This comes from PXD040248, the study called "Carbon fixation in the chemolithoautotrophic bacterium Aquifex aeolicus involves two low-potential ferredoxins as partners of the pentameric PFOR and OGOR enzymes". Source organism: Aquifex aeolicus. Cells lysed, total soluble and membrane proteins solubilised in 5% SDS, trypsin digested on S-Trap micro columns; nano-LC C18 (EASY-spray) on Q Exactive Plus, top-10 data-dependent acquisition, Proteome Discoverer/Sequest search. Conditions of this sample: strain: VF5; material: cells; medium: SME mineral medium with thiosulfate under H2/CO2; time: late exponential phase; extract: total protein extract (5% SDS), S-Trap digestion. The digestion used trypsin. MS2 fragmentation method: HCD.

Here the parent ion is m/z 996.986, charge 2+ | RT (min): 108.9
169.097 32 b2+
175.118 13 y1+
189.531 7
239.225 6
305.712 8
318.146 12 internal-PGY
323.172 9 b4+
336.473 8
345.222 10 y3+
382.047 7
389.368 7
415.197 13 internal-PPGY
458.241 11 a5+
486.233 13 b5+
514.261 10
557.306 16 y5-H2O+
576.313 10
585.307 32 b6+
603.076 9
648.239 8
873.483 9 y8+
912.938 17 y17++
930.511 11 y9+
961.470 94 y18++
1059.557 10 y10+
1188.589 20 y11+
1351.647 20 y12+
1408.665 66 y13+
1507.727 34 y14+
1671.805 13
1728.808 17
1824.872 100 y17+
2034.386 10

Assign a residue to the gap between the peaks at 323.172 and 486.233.
They sit 163.061 apart, and that matches tyrosine (Y) (residue mass 163.063).

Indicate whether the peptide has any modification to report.
The answer is no.

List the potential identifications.
APPGYVGYEEGGQLTEAVR
Confidence: confident

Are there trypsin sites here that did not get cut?
No site was missed.

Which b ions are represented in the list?
b2, b4, b5 and b6.

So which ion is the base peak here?
m/z: 1824.872 | Ion: y17+ | Description: the last 17 residues (PGYVGYEEGGQLTEAVR), charge 1+

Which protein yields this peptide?
ATP-dependent Clp protease (clpC, O67325), residues 582 to 600.